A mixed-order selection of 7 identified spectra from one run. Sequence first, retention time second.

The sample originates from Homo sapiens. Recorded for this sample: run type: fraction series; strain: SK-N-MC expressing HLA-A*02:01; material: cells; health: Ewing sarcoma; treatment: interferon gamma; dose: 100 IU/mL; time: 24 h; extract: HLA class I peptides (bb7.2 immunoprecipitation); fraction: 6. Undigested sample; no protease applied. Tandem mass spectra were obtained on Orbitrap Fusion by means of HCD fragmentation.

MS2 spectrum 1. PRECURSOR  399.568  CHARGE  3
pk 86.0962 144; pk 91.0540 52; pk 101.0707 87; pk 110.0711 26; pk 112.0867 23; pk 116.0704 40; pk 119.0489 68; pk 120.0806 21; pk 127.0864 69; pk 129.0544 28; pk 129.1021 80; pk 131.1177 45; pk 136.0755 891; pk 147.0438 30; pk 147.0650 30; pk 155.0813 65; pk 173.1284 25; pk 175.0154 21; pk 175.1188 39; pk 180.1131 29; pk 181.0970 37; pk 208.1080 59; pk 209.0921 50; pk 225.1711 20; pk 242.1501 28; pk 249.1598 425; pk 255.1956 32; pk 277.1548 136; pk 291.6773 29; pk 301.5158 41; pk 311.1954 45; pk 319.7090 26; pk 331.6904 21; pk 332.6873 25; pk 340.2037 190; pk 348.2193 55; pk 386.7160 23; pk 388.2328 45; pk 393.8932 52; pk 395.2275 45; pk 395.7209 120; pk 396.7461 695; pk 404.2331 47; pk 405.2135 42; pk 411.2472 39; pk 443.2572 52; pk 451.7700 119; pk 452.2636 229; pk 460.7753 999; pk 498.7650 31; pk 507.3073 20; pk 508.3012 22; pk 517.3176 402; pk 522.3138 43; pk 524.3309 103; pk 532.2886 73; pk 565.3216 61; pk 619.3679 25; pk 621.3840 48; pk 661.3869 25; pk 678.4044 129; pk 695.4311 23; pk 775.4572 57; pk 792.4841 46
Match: YLQPGPPRRL
How sure: very strong
Interpreted peaks:
460.7753 → y8^2
136.0755 → imm. Y
396.7461 → y7^2
249.1598 → a2
517.3176 → y9^2
452.2636 → y8-NH3^2
86.0962 → imm. L/I
277.1548 → b2
678.4044 → y6-NH3
524.3309 → y4-NH3
101.0707 → imm. Q
127.0864 → int PG-CO
155.0813 → int PG
775.4572 → y7-NH3
348.2193 → y6^2
393.8932 → precursor-NH3^3
621.3840 → y5-NH3
792.4841 → y7
388.2328 → y7-NH3^2
311.1954 → y5-NH3^2
405.2135 → b3
242.1501 → int LQ
319.7090 → y5^2
661.3869 → int PGPPRR
695.4311 → y6
112.0867 → imm. R-NH3
Elution time: 39.0 minutes

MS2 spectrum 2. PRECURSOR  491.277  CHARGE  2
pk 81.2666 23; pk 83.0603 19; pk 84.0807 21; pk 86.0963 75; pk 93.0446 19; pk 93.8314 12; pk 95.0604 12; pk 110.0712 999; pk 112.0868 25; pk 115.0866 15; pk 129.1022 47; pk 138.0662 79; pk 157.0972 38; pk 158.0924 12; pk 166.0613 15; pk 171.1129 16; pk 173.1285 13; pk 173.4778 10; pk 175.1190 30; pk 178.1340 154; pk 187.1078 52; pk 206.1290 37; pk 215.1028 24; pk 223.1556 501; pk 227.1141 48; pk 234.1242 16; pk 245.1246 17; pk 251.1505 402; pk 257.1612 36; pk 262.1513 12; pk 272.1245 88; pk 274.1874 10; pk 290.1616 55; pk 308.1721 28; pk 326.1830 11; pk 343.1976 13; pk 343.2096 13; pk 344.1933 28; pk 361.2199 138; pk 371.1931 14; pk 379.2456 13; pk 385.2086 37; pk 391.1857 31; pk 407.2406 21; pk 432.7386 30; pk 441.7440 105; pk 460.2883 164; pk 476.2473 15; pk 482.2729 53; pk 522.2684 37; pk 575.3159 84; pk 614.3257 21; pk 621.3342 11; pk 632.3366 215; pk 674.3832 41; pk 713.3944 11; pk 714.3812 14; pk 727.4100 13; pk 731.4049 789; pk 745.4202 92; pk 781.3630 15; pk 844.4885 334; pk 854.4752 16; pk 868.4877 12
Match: HLGVDVSRV
How sure: very strong
Interpreted peaks:
110.0712 → imm. H
731.4049 → y7
223.1556 → a2
251.1505 → b2
844.4885 → y8
460.2883 → y4
361.2199 → y3
272.1245 → int GVD
575.3159 → y5
86.0963 → imm. L/I
290.1616 → b3-H2O
482.2729 → precursor-H2O^2
187.1078 → int VS
129.1022 → int GV-CO
674.3832 → y6
157.0972 → int GV
385.2086 → int LGVD
522.2684 → b5
257.1612 → y2-NH3
432.7386 → b8^2
308.1721 → b3
344.1933 → y3-NH3
112.0868 → imm. R-NH3
215.1028 → int VD
407.2406 → b4
171.1129 → int LG
714.3812 → y7-NH3
371.1931 → int GVDV
343.2096 → y3-H2O
379.2456 → a4
713.3944 → y7-H2O
621.3342 → b6
274.1874 → y2
Elution time: 40.9 minutes

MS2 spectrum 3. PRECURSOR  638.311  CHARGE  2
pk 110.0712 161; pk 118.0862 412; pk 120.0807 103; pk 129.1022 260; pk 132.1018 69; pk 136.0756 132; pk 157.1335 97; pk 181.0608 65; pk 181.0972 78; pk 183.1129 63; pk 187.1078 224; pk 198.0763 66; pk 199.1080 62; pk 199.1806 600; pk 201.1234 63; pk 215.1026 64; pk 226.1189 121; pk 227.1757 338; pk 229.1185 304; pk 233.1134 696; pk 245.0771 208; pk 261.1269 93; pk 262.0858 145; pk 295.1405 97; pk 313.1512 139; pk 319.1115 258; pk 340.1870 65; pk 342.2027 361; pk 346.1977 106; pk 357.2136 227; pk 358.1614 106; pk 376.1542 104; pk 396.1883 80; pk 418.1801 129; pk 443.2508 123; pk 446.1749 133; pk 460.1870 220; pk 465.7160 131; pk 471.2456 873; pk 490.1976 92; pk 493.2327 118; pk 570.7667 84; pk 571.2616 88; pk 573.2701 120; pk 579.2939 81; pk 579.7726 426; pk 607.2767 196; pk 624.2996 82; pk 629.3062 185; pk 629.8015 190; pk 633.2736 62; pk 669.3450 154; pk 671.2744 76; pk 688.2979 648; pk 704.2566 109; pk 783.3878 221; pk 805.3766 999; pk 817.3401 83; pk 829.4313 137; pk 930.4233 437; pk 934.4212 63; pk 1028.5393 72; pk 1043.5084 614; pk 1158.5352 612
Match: LLDEPTNM[Oxidation]LDV
How sure: very strong
Interpreted peaks:
805.3766 → y7
471.2456 → b4
233.1134 → y2
688.2979 → int PTNM[Oxidation]LD
1043.5084 → b9
1158.5352 → b10
199.1806 → a2
930.4233 → b8
118.0862 → y1
342.2027 → b3
227.1757 → b2
229.1185 → int LD
783.3878 → b7
460.1870 → int PTNM[Oxidation]
245.0771 → int DE
607.2767 → y5
629.8015 → precursor-NH3^2
629.3062 → precursor-H2O^2
669.3450 → b6
262.0858 → int NM[Oxidation]
313.1512 → int PTN
443.2508 → a4
573.2701 → int PTNM[Oxidation]L
493.2327 → y4
358.1614 → int LDE
346.1977 → y3
376.1542 → int M[Oxidation]LD
295.1405 → int PTN-H2O
261.1269 → int M[Oxidation]L
490.1976 → int NM[Oxidation]LD
181.0972 → int PT-H2O
215.1026 → y2-H2O
201.1234 → int LD-CO
934.4212 → y8
199.1080 → int PT
Elution time: 76.5 minutes

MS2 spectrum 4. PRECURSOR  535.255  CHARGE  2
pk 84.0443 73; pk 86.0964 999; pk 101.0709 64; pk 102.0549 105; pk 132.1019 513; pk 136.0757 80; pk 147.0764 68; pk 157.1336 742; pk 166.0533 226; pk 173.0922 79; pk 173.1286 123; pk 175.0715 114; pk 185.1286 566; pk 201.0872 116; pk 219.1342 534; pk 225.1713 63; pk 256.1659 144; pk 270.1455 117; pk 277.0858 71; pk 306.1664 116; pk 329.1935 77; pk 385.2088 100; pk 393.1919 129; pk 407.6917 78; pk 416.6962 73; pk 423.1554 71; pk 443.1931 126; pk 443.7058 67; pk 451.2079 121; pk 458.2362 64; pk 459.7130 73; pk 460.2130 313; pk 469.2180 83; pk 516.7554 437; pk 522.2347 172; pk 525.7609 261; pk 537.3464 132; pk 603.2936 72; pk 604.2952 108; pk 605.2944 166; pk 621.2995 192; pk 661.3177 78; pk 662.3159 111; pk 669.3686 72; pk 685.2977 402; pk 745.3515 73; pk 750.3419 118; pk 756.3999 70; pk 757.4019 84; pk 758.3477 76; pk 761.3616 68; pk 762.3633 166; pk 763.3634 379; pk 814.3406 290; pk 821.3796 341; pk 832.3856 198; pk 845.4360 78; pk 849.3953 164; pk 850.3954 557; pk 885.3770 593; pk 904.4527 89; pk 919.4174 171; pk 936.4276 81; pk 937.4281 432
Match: ALAEYEARM[Oxidation]
How sure: very strong
Interpreted peaks:
86.0964 → imm. L/I
157.1336 → a2
885.3770 → y7
185.1286 → b2
685.2977 → y5
821.3796 → y7-CH4SO
814.3406 → y6
166.0533 → y1
621.2995 → y5-CH4SO
522.2347 → y4
256.1659 → b3
393.1919 → y3
443.1931 → y7^2
750.3419 → y6-CH4SO
102.0549 → imm. E
385.2088 → b4
904.4527 → b8
136.0757 → imm. Y
329.1935 → y3-CH4SO
84.0443 → imm. E-H2O
458.2362 → y4-CH4SO
Elution time: 32.4 minutes

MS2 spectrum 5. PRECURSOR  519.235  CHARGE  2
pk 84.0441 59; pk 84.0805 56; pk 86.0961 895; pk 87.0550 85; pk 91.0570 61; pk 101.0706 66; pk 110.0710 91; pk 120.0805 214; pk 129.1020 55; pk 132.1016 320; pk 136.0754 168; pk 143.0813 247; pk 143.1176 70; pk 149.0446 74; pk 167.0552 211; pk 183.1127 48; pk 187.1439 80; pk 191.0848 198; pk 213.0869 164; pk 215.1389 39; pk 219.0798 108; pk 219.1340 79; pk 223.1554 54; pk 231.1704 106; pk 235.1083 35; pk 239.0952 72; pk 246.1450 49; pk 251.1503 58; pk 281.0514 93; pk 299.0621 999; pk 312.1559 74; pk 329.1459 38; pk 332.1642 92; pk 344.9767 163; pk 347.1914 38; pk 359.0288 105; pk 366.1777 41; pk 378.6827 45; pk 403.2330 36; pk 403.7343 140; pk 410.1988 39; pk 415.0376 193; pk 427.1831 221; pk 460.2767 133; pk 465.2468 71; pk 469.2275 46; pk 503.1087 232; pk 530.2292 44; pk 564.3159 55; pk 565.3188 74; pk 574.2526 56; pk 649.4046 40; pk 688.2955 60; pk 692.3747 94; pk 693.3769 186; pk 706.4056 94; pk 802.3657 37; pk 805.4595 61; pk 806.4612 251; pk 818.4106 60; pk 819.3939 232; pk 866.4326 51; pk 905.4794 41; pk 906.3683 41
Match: SMPDVDFNL
How sure: very strong
Interpreted peaks:
86.0961 → imm. L/I
132.1016 → y1
819.3939 → y7
427.1831 → int PDVD
120.0805 → imm. F
191.0848 → a2
219.0798 → b2
87.0550 → imm. N
312.1559 → int PDV
688.2955 → int PDVDFN
574.2526 → int PDVDF
246.1450 → y2
530.2292 → b5
906.3683 → b8
802.3657 → y7-NH3
Elution time: 91.5 minutes

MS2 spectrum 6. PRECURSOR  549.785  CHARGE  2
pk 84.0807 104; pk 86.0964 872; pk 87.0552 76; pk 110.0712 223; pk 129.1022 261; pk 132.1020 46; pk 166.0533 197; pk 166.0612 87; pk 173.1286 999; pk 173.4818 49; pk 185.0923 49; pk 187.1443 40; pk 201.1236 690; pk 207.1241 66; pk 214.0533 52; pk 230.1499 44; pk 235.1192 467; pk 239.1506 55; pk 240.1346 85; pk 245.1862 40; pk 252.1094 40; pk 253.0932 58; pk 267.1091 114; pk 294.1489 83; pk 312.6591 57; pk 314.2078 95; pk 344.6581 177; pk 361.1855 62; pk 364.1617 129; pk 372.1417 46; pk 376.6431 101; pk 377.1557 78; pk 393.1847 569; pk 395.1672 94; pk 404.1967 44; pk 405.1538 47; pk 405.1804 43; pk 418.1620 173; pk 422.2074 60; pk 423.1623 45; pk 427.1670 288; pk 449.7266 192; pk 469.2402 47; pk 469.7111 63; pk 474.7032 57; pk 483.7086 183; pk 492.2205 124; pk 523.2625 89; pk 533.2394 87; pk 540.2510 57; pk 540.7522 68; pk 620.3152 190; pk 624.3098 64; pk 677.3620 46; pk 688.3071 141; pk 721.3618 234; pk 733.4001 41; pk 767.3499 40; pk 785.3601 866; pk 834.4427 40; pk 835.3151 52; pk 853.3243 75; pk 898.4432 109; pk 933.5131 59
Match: SLLPHEQKM[Oxidation]
How sure: very strong
Interpreted peaks:
173.1286 → a2
86.0964 → imm. L/I
785.3601 → y6
201.1236 → b2
393.1847 → y6^2
235.1192 → int PH
721.3618 → y6-CH4SO
110.0712 → imm. H
166.0533 → y1
449.7266 → y7^2
620.3152 → int PHEQK
344.6581 → y5^2
688.3071 → y5
364.1617 → int PHE
492.2205 → int PHEQ
267.1091 → int HE
898.4432 → y7
84.0807 → imm. K-NH3
314.2078 → b3
395.1672 → int HEQ
523.2625 → int HEQK
533.2394 → y4-H2O
294.1489 → y2
377.1557 → int HEQ-H2O
207.1241 → int PH-CO
624.3098 → y5-CH4SO
361.1855 → y6-CH4SO^2
422.2074 → y3
933.5131 → b8
312.6591 → y5-CH4SO^2
677.3620 → b6
230.1499 → y2-CH4SO
404.1967 → y3-H2O
405.1804 → y3-NH3
834.4427 → y7-CH4SO
767.3499 → y6-H2O
Elution time: 29.1 minutes

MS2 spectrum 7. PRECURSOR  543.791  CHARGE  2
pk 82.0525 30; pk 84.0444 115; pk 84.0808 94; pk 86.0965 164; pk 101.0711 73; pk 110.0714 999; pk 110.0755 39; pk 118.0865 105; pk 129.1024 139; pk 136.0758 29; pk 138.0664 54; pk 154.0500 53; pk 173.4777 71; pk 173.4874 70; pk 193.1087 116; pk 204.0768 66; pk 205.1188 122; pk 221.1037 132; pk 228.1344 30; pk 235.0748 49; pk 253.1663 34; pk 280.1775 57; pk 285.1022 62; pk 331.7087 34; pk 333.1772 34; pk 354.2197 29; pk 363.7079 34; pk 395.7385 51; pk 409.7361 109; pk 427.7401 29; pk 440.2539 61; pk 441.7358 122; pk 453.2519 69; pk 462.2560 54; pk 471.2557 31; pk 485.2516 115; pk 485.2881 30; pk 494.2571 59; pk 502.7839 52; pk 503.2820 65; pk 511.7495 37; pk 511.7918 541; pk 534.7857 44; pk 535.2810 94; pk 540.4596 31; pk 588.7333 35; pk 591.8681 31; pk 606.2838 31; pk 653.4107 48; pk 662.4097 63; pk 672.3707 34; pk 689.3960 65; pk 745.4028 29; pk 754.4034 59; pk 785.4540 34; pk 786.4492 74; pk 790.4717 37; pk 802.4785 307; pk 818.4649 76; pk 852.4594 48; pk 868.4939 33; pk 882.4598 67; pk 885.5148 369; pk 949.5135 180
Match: HM[Oxidation]IRSLQSV
How sure: very strong
Interpreted peaks:
110.0714 → imm. H
511.7918 → precursor-CH4SO^2
885.5148 → y8-CH4SO
802.4785 → y7
949.5135 → y8
86.0965 → imm. L/I
221.1037 → b2-CH4SO
441.7358 → b7^2
205.1188 → y2
485.2516 → b8^2
84.0444 → imm. Q-NH3
118.0865 → y1
535.2810 → precursor-NH3^2
818.4649 → b7-CH4SO
101.0711 → imm. Q
882.4598 → b7
689.3960 → y6
285.1022 → b2
754.4034 → b6
534.7857 → precursor-H2O^2
672.3707 → y6-NH3
333.1772 → y3
785.4540 → y7-NH3
Elution time: 31.8 minutes